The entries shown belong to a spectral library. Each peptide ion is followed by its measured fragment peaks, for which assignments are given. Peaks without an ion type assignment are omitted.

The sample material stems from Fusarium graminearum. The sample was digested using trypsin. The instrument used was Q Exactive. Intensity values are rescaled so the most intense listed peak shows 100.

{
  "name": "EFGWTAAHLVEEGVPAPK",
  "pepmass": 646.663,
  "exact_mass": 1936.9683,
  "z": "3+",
  "mz": [147.113, 159.092, 169.098, 209.103, 216.114, 226.156, 244.110, 244.166, 249.124, 251.151, 259.109, 277.119, 280.142, 315.204, 322.188, 381.190, 393.224, 412.256, 502.207, 511.322, 568.343, 588.326, 623.849, 659.359, 679.377, 697.393, 709.887, 710.390, 826.434, 831.441, 831.944, 882.398, 907.490, 925.502, 995.470, 1038.587, 1039.591],
  "intensity": [9, 60, 6, 8, 16, 18, 23, 100, 63, 10, 32, 5, 12, 6, 9, 16, 6, 83, 12, 5, 13, 19, 5, 10, 5, 14, 22, 31, 27, 15, 20, 10, 5, 33, 8, 22, 24],
  "annotation": ["y1", "imm(W)", "internal PA", "internal AH", "internal GW-CO", "y2-H2O", "internal GW", "y2", "a2", "internal HL", "b2-H2O", "b2", "internal AAH", "y3", "internal AHL", "internal TAAH", "internal AAHL", "y4", "b4-H2O", "y5", "y6", "y11++", "y12++", "y13++", "y7-H2O", "y7", "y14++", "y14++ isotope", "y8", "y16++", "y16++ isotope", "b8-H2O", "y9-H2O", "y9", "b9-H2O", "y10", "y10 isotope"]
}
Estimated probability: 99%

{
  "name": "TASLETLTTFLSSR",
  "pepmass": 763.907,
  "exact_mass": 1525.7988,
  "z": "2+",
  "mz": [120.081, 145.098, 158.093, 173.093, 173.129, 175.119, 183.113, 187.145, 201.124, 215.139, 242.114, 243.134, 260.125, 262.151, 312.156, 326.171, 330.167, 332.160, 344.182, 349.184, 355.199, 373.207, 462.269, 474.259, 484.241, 502.251, 585.289, 609.340, 625.343, 668.852, 698.370, 710.387, 793.429, 811.433, 906.510, 924.517, 1008.541, 1025.567, 1136.601, 1154.608, 1267.681, 1354.729],
  "intensity": [4, 38, 3, 43, 21, 11, 3, 3, 21, 7, 39, 7, 39, 6, 3, 3, 8, 6, 5, 19, 16, 4, 13, 4, 6, 6, 5, 18, 4, 4, 4, 36, 4, 89, 4, 49, 3, 100, 13, 73, 18, 27],
  "annotation": ["imm(F)", "a2", "y1-NH3", "b2", "internal SL-CO", "y1", "internal SL-H2O", "internal TL-CO", "internal SL", "internal TL", "b3-H2O", "internal LE", "b3", "y2", "internal SLE-H2O", "internal LET-H2O", "internal SLE", "y3-NH3", "internal LET", "y3", "b4-H2O", "b4", "y4", "a5", "b5-H2O", "b5", "b6-H2O", "y5", "y11-H2O++", "y12-H2O++", "b7-H2O", "y6", "y7-H2O", "y7", "y8-H2O", "y8", "y9-NH3", "y9", "y10-H2O", "y10", "y11", "y12"]
}
Estimated probability: 99%